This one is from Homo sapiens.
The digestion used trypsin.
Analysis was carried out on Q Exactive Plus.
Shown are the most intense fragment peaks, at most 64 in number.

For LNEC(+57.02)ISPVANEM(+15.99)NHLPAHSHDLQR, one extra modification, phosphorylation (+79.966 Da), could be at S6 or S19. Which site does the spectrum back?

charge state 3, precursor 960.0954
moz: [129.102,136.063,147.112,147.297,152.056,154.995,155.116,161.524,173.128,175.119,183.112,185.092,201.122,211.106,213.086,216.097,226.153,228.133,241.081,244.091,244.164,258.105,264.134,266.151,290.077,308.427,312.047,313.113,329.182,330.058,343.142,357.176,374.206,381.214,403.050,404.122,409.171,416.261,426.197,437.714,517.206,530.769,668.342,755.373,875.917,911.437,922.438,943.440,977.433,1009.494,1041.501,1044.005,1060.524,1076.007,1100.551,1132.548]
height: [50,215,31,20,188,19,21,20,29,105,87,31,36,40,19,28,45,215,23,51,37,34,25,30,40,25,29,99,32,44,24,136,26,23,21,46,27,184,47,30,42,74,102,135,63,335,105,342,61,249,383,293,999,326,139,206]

Result: site S6, LNEC(+57.02)IS(+79.97)PVANEM(+15.99)NHLPAHSHDLQR. The modification must be on S6, not on S19, to fit y16++ at 943.440, y18++ at 1041.501 and y9 at 1060.524.

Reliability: very high, 99%
Fragment matches: [(175.119, "y1"), (211.106, "b2-NH3"), (216.097, "internal NE-CO"), (228.133, "b2"), (244.091, "internal NE"), (266.151, "y4++"), (329.182, "a3"), (357.176, "b3"), (404.122, "internal NEC(+57.02)"), (416.261, "y3"), (437.714, "y7-H2O++"), (517.206, "b4"), (530.769, "y9++"), (668.342, "y5"), (755.373, "y6"), (911.437, "y16-CH4SO++"), (943.440, "y16++"), (1009.494, "y18-CH4SO++"), (1041.501, "y18++"), (1060.524, "y9"), (1076.007, "y19-H3PO4++"), (1132.548, "y20-H3PO4++")]